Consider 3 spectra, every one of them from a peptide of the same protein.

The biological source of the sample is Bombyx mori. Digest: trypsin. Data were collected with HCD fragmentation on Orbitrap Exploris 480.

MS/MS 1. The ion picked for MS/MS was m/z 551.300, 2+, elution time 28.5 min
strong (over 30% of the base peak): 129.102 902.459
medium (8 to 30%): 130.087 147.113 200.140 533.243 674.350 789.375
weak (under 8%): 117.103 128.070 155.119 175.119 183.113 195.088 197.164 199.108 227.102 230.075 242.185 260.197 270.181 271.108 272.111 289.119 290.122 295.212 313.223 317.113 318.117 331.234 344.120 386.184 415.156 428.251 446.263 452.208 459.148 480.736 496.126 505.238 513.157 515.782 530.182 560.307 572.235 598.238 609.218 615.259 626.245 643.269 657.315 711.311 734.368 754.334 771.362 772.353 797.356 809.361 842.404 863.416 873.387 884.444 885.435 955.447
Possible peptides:
#1 AKLDNNDALK (0.99)
Matched peaks: 129.102 is y1-H2O, 130.087 is y1-NH3, 147.113 is y1, 183.113 is b2-NH3, 200.140 is b2, 230.075 is int. DN, 242.185 is y2-H2O, 260.197 is y2, 295.212 is b3-H2O, 313.223 is b3, 331.234 is y3, 344.120 is int. DNN, 386.184 is b7++, 415.156 is int. NNDA, 428.251 is b4, 446.263 is y4, 459.148 is int. DNND, 515.782 is y9++, 560.307 is y5, 657.315 is y6-NH3, 674.350 is y6, 754.334 is b7-NH3, 771.362 is b7, 772.353 is y7-NH3, 789.375 is y7, 842.404 is b8, 884.444 is y8-H2O, 885.435 is y8-NH3, 902.459 is y8

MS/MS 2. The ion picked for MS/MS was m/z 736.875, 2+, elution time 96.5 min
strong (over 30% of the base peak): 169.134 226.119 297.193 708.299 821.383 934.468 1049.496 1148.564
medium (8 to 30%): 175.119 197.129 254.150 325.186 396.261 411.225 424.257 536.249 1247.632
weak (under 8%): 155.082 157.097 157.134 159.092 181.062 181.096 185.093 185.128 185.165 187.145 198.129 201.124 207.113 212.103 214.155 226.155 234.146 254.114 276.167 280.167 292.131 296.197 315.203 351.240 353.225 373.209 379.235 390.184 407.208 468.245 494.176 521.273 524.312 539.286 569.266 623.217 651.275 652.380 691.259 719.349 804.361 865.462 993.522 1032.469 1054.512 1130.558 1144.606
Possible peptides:
#1 AGPVVDILGDEMTR (0.99)
Matched peaks: 155.082 is int. GP, 169.134 is int. PV-CO, 175.119 is y1, 197.129 is int. PV, 226.119 is b3, 254.150 is int. GPV, 276.167 is y2, 296.197 is int. PVV, 297.193 is a4, 325.186 is b4, 390.184 is y3-NH3, 396.261 is a5, 407.208 is y3, 411.225 is int. PVVD, 424.257 is b5, 521.273 is b6-H2O, 524.312 is int. PVVDI, 536.249 is y4, 539.286 is b6, 651.275 is y5, 708.299 is y6, 804.361 is y7-NH3, 821.383 is y7, 934.468 is y8, 1032.469 is y9-NH3, 1049.496 is y9, 1130.558 is y10-H2O, 1148.564 is y10, 1247.632 is y11

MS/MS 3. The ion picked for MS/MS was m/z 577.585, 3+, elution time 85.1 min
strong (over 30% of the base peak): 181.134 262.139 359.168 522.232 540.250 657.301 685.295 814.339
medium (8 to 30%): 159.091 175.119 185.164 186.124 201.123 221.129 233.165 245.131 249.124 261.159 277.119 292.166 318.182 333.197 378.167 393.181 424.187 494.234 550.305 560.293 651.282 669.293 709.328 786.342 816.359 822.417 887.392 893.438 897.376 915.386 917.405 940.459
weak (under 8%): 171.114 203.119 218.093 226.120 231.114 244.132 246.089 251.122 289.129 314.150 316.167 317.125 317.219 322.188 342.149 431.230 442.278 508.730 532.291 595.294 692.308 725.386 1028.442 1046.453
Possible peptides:
#1 RSDYYETFEFMDK (0.99)
Matched peaks: 221.129 is int. TF-CO, 231.114 is int. TF-H2O, 244.132 is y2-H2O, 249.124 is int. TF, 262.139 is y2, 277.119 is int. FE, 359.168 is b3, 378.167 is int. ETF, 393.181 is y3, 424.187 is int. FEF, 494.234 is a4, 522.232 is b4, 540.250 is y4, 651.282 is y5-H2O, 657.301 is a5, 669.293 is y5, 685.295 is b5, 786.342 is a6, 814.339 is b6, 816.359 is y6, 887.392 is a7, 897.376 is b7-H2O, 915.386 is b7, 917.405 is y7, 1028.442 is y8-H2O, 1046.453 is y8

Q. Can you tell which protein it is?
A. Isocitrate dehydrogenase [NADP] (692823, Q2F681).

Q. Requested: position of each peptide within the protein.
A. AGPVVDILGDEMTR (6-19), AKLDNNDALK (341-350), RSDYYETFEFMDK (385-397).

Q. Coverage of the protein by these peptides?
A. 37 of the 408 residues, or 9%.